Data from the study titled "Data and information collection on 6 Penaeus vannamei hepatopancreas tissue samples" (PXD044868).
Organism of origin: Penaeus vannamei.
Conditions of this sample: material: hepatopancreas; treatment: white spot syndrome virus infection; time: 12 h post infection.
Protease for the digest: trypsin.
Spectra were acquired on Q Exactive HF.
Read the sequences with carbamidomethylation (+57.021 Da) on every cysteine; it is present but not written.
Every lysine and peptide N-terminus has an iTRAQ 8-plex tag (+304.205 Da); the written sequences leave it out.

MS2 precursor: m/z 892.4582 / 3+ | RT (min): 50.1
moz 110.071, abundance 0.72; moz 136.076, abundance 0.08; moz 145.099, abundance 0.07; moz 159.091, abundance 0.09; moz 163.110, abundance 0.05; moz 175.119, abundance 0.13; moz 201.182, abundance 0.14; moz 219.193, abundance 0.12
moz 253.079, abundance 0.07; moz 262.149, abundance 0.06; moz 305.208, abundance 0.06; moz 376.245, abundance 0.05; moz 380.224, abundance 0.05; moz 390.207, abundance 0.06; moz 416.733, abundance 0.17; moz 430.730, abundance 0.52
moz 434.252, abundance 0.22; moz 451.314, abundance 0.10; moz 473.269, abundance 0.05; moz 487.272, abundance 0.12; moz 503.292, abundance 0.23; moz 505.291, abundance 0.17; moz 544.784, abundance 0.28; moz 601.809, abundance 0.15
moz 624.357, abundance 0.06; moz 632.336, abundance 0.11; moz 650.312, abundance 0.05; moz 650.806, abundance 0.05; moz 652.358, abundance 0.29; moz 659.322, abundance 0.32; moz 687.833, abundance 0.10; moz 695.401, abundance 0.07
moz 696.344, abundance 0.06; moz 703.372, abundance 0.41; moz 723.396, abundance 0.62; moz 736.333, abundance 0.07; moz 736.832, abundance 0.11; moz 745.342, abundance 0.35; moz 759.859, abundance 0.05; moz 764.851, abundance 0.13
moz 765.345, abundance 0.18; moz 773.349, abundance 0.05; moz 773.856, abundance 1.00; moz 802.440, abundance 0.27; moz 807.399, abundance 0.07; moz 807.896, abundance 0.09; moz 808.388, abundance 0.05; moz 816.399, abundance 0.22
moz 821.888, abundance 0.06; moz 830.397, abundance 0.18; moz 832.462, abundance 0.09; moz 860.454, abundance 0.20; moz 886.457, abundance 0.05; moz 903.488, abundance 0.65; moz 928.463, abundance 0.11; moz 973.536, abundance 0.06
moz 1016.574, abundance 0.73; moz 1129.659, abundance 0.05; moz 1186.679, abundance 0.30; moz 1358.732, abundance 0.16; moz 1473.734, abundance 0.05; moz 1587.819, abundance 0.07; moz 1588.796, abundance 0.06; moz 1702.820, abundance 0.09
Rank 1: EAFAHLDNDGDGILTVAELQSR, 0.99
Modifications: only the fixed ones
Elemental formula: C108[13C]7H183N32[15N]O40
Calculated mass: 2674.3505 Da
Precursor error: +0.8 ppm
Matched intensity: 84%
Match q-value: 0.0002
Protein match: Glucosidase 2 subunit beta (C7M84_024554, A0A423U0N4)
Position in protein: 225-246
Observed mass: 2674.353 Da
Stretches of unproven order: none
Peak labels: 110.071 [immonium H] | 175.119 [y1] | 262.149 [y2] | 390.207 [y3] | 430.730 [b5++] | 434.252 [b1] | 487.272 [b6++] | 503.292 [y4] | 505.291 [b2] | 544.784 [b7++] | 601.809 [b8++] | 624.357 [a3] | 632.336 [y5] | 650.312 [b9-H2O++] | 650.806 [b9-NH3++] | 652.358 [b3] | 659.322 [b9++] | 687.833 [b10++] | 695.401 [a4] | 703.372 [y6] | 723.396 [b4] | 736.333 [b11-H2O++] | 736.832 [b11-NH3++] | 745.342 [b11++] | 764.851 [b12-H2O++] | 765.345 [b12-NH3++] | 773.856 [b12++] | 802.440 [y7] | 821.888 [b13-NH3++] | 830.397 [b13++] | 832.462 [a5] | 860.454 [b5] | 886.457 [precursor-H2O+++] | 903.488 [y8] | 928.463 [b15-H2O++] | 973.536 [b6] | 1016.574 [y9] | 1129.659 [y10] | 1186.679 [y11] | 1358.732 [y13] | 1473.734 [y14] | 1702.820 [y16]